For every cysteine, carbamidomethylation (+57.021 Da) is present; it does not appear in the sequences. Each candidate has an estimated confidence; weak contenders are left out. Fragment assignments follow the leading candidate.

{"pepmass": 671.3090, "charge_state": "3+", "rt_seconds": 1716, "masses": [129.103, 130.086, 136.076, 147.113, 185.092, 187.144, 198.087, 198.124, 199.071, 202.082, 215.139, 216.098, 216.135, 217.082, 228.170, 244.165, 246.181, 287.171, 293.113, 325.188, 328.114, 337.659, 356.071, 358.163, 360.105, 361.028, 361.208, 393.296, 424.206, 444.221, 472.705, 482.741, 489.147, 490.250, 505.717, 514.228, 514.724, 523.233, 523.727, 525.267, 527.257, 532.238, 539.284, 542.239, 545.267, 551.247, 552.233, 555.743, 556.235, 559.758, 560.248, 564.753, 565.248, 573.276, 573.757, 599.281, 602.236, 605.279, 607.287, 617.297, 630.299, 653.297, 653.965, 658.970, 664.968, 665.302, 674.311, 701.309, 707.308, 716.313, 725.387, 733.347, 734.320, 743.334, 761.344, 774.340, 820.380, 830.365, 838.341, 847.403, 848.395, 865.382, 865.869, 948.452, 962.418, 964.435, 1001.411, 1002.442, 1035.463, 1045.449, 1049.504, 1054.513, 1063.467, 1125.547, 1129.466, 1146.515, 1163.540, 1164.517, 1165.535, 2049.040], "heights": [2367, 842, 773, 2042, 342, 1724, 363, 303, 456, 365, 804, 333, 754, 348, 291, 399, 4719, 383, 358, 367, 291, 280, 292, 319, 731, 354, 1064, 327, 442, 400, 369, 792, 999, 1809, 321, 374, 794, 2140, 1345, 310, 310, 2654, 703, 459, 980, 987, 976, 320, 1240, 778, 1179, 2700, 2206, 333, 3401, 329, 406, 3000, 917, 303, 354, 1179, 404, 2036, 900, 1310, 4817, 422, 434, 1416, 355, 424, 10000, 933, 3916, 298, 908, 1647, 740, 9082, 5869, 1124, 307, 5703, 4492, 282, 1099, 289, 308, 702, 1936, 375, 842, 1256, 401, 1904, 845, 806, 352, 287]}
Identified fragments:
y1-H2O: 129.103
y1-NH3: 130.086
y1: 147.113
internal-TI-CO: 187.144
internal-ES-H2O: 199.071
internal-TI: 215.139
internal-ES: 217.082
b2: 228.170
y2: 246.181
internal-IED: 358.163
internal-DED: 360.105
y3: 361.208
y7++: 424.206
internal-EDED: 489.147
y4: 490.250
y10-H2O++: 573.757
y5: 605.279
p-H2O+++: 665.302
y6-H2O: 716.313
y6: 734.320
y7: 847.403
b8: 848.395
y8: 948.452
y9: 1049.504
y10-H2O: 1146.515
y10: 1164.517
Peptide: VKESTESSN[Deamidated]TTIEDEDVK (95%)
Chemical formula: C81H134N20O39
Calculated mass: 2010.9117 Da
Precursor mass error: -3.2 ppm
Explained intensity: 50%
Organism: Homo sapiens
Measured neutral mass: 2010.905 Da
Stretches of unproven order: V1-K2, E3-S8

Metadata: Sample origin: Homo sapiens. The data were collected using HCD fragmentation.